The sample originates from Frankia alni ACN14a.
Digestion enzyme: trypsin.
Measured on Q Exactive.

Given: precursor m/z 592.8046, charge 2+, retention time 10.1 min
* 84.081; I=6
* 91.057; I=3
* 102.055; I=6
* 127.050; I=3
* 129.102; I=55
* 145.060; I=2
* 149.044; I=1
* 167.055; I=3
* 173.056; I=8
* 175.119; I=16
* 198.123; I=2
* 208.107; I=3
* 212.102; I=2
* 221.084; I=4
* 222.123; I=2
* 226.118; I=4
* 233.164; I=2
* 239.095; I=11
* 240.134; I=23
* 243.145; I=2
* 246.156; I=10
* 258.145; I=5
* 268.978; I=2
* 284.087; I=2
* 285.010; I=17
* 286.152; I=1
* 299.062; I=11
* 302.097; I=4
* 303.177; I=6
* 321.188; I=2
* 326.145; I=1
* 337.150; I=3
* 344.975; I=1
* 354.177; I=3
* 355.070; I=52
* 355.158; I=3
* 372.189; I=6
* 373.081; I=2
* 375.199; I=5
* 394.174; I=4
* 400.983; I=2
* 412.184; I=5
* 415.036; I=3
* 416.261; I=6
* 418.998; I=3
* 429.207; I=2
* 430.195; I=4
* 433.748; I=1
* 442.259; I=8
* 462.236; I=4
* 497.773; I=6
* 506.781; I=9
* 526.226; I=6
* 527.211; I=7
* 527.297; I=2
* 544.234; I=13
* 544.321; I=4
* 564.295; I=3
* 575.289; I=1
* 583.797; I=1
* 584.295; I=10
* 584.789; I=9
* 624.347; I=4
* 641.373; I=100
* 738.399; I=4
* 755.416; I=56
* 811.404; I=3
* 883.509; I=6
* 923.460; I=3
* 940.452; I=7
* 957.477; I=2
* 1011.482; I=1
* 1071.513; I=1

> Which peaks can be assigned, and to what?
175.119: y1 +R
303.177: y2 +Q
416.261: y3 +L
544.321: y4 +Q
641.373: y5 +P
321.188: y5²⁺
755.416: y6 +N
883.509: y7 +K
442.259: y7²⁺
506.781: y8²⁺ +E
564.295: y9²⁺ +D
173.056: b2 +GD
302.097: b3 +E
430.195: b4 +K
544.234: b5 +N
286.152: y2-NH3
527.297: y4-NH3
624.347: y5-NH3
433.748: y7-NH3²⁺
497.773: y8-H2O²⁺
284.087: b3-H2O
412.184: b4-H2O
526.226: b5-H2O
527.211: b5-NH3
145.060: a2
583.797: precursor-H2O²⁺
584.295: precursor-NH3²⁺
198.123: internal PQ-CO
226.118: internal PQ
240.134: internal EK-H2O
243.145: internal KN
258.145: internal EK
354.177: internal EKN-H2O
372.189: internal EKN
84.081: imm K-NH3
102.055: imm E

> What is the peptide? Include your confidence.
{"GDEKNPQLQR": 0.99}
Probably co-isolated: PNNLTRDEAR, 2+, precursor 593.30. Ions: b2 212.102, y2 246.156, b3 326.145, y3 375.199, b7 811.404, b8 940.452, b9 1011.482